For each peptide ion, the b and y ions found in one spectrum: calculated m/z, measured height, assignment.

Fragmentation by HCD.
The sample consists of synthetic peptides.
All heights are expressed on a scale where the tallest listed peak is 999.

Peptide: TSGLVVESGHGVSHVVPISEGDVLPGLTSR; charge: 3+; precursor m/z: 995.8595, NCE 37
175.119 130 y(1)
189.087 140 b(2)
246.108 559 b(3)
262.151 60 y(2)
315.682 10 y(6)^2
359.193 440 b(4)
363.199 60 y(3)
458.261 250 b(5)
476.283 30 y(4)
484.246 20 b(10)^2
533.304 60 y(5)
615.820 20 y(12)^2
630.357 839 y(6)
674.336 260 b(14)^2
686.372 20 b(7)
720.888 40 y(14)^2
723.870 90 b(15)^2
743.441 230 y(7)
773.404 60 b(8)
830.425 10 b(9)
842.509 569 y(8)
878.473 10 b(18)^2
957.536 70 y(9)
967.484 40 b(10)
1014.558 340 y(10)
1024.506 70 b(11)
1078.577 30 y(21)^2
1107.087 20 y(22)^2
1123.574 100 b(12)
1143.600 130 y(11)
1150.603 20 y(23)^2
1210.606 110 b(13)
1215.125 20 y(24)^2
1230.632 519 y(12)
1264.659 40 y(25)^2
1314.193 20 y(26)^2
1343.717 110 y(13)
1347.665 90 b(14)
1440.769 999 y(14)
1442.762 160 y(29)^2
1446.734 90 b(15)
1539.838 190 y(15)
1545.802 80 b(16)
1638.906 50 y(16)
1775.965 20 y(17)
1862.997 20 y(18)

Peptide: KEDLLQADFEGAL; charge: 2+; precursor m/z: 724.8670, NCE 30
132.102 999 y(1)
203.139 599 y(2)
258.145 100 b(2)
260.160 280 y(3)
364.203 90 b(6)^2
373.172 120 b(3)
389.203 150 y(4)
457.235 180 b(8)^2
486.256 420 b(4)
530.769 120 b(9)^2
536.271 100 y(5)
595.290 180 b(10)^2
599.340 759 b(5)
623.801 310 b(11)^2
651.298 30 y(6)
659.320 70 b(12)^2
722.336 90 y(7)
727.398 669 b(6)
798.436 430 b(7)
850.394 130 y(8)
913.463 859 b(8)
1060.531 450 b(9)
1189.573 430 b(10)
1246.595 490 b(11)
1317.632 230 b(12)

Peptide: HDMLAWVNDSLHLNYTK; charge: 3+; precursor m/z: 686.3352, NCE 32
147.113 450 y(1)
248.160 250 y(2)
253.093 799 b(2)
377.671 100 b(6)^2
384.134 310 b(3)
388.208 240 y(6)^2
411.224 160 y(3)
488.267 120 y(8)^2
497.218 410 b(4)
525.267 320 y(4)
545.780 80 y(9)^2
568.255 999 b(5)
602.801 140 y(10)^2
638.351 380 y(5)
652.336 180 y(11)^2
710.327 170 b(12)^2
745.375 70 y(12)^2
754.334 719 b(6)
775.410 440 y(6)
823.891 140 b(14)^2
853.403 260 b(7)
888.494 190 y(7)
960.470 90 y(16)^2
975.526 230 y(8)
1090.553 210 y(9)
1204.596 480 y(10)
1282.589 90 b(11)
1303.664 150 y(11)
1489.743 90 y(12)

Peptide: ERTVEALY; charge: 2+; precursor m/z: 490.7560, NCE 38
182.081 579 y(1)
286.151 50 b(2)
295.165 50 y(2)
387.199 30 b(3)
486.267 110 b(4)
615.310 999 b(5)
686.347 869 b(6)
799.431 160 b(7)

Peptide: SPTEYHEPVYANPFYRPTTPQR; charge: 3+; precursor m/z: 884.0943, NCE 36
175.119 180 y(1)
185.092 100 b(2)
286.140 60 b(3)
400.230 70 y(3)
415.182 130 b(4)
578.246 50 b(5)
631.836 60 y(10)^2
688.857 20 y(11)^2
699.378 160 y(6)
715.305 70 b(6)
724.376 40 y(12)^2
805.907 60 y(13)^2
844.347 70 b(7)
855.442 60 y(14)^2
903.968 999 y(15)^2
968.489 280 y(16)^2
1037.019 210 y(17)^2
1118.550 100 y(18)^2
1183.072 40 y(19)^2
1233.595 30 y(20)^2
1262.664 30 y(10)

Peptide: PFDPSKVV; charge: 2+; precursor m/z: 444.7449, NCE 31
118.086 280 y(1)
217.155 240 y(2)
245.128 360 b(2)
265.171 30 y(5)^2
336.671 60 b(6)^2
345.250 120 y(3)
360.155 999 b(3)
386.205 220 b(7)^2
432.282 70 y(4)
457.208 60 b(4)
529.334 649 y(5)
544.240 260 b(5)
644.361 210 y(6)
672.335 310 b(6)
791.430 150 y(7)

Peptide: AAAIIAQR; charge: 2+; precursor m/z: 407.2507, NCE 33
143.081 490 b(2)
175.119 769 y(1)
214.119 390 b(3)
303.178 80 y(2)
327.203 30 b(4)
374.215 490 y(3)
487.299 999 y(4)
600.383 390 y(5)
671.420 559 y(6)
742.457 50 y(7)

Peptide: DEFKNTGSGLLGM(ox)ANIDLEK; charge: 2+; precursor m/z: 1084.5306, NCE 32
147.113 466 y(1)
245.077 932 b(2)
389.239 999 y(3)
392.145 533 b(3)
504.266 932 y(4)
520.240 133 b(4)
617.350 266 y(5)
634.283 666 b(5)
731.393 400 y(6)
735.331 533 b(6)
802.430 400 y(7)
888.962 533 y(17)^2
962.496 466 y(18)^2
1006.487 999 y(9)
1027.017 266 y(19)^2
1049.490 266 b(10)
1119.571 533 y(10)
1162.574 400 b(11)
1289.677 266 y(12)
1376.709 133 y(13)
1433.730 466 y(14)
1534.778 266 y(15)
1648.821 266 y(16)

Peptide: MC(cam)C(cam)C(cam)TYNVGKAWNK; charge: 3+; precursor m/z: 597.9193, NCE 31
147.113 500 y(1)
261.156 220 y(2)
292.078 480 b(2)
401.732 120 y(7)^2
447.235 240 y(3)
452.109 100 b(3)
518.272 300 y(4)
540.285 160 y(9)^2
590.809 60 y(10)^2
646.367 40 y(5)
670.824 380 y(11)^2
703.389 799 y(6)
713.187 120 b(5)
750.840 999 y(12)^2
802.457 280 y(7)
830.855 619 y(13)^2
916.500 220 y(8)
1079.563 160 y(9)
1180.611 80 y(10)

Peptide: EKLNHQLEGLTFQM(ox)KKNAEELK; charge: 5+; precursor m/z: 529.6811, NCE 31
147.113 809 y(1)
243.140 180 b(4)^2
258.145 100 b(2)
260.197 999 y(2)
352.185 20 y(6)^2
371.229 220 b(3)
375.698 140 b(6)^2
389.239 180 y(3)
412.220 50 y(10)^3
416.232 120 y(7)^2
432.240 110 b(7)^2
461.243 270 y(11)^3
480.280 140 y(8)^2
485.272 30 b(4)
494.926 280 y(12)^3
496.762 90 b(8)^2
518.282 210 y(4)
525.272 679 b(9)^2
532.620 40 y(13)^3
551.627 100 y(14)^3
553.797 490 y(9)^2
581.814 270 b(10)^2
589.319 400 y(5)
594.642 40 y(15)^3
605.314 200 b(15)^3
617.827 360 y(10)^2
622.331 160 b(5)
632.338 190 b(11)^2
648.012 70 b(16)^3
691.361 629 y(11)^2
703.362 200 y(6)
705.872 40 b(12)^2
741.885 500 y(12)^2
798.427 50 y(13)^2
826.937 180 y(14)^2
831.457 130 y(7)
891.459 60 y(15)^2
959.552 60 y(8)
1049.537 50 b(9)
1162.621 30 b(10)

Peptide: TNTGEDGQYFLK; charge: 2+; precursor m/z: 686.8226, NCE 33
147.113 330 y(1)
216.098 999 b(2)
260.197 280 y(2)
317.146 140 b(3)
374.167 20 b(4)
407.265 300 y(3)
503.210 10 b(5)
570.329 230 y(4)
579.277 30 y(10)^2
675.258 10 b(7)
698.387 40 y(5)
755.409 380 y(6)
870.436 480 y(7)
999.478 200 y(8)
1056.500 559 y(9)
1157.547 509 y(10)

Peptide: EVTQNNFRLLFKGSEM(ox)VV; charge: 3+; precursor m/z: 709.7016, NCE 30
118.086 390 y(1)
217.155 330 y(2)
229.118 470 b(2)
330.166 40 b(3)
364.190 60 y(3)
493.233 30 y(4)
495.244 30 b(8)^2
551.786 40 b(9)^2
721.397 70 y(12)^2
765.381 120 y(7)
774.420 70 b(13)^2
778.419 140 y(13)^2
817.936 30 b(14)^2
835.440 370 y(14)^2
882.457 90 b(15)^2
899.469 200 y(15)^2
912.450 130 y(8)
949.993 999 y(16)^2
955.975 90 b(16)^2
1025.534 40 y(9)
1102.564 40 b(9)
1215.648 40 b(10)
1362.716 100 b(11)

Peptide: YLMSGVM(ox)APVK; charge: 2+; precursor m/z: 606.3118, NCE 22
147.113 40 y(1)
277.155 739 b(2)
343.234 50 y(3)
408.195 120 b(3)
414.271 30 y(4)
468.238 320 y(9)^2
495.227 70 b(4)
524.780 60 y(10)^2
552.249 20 b(5)
561.307 110 y(5)
651.317 30 b(6)
660.375 70 y(6)
717.396 260 y(7)
798.352 20 b(7)
804.428 559 y(8)
869.390 20 b(8)
935.469 999 y(9)
1048.553 50 y(10)
1065.511 20 b(10)

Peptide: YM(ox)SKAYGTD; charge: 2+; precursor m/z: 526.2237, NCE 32
134.045 624 y(1)
235.092 375 y(2)
311.106 395 b(2)
455.177 166 y(4)
526.233 208 b(4)
597.270 250 b(5)
654.309 270 y(6)
741.341 999 y(7)
760.333 146 b(6)
817.355 187 b(7)
888.377 354 y(8)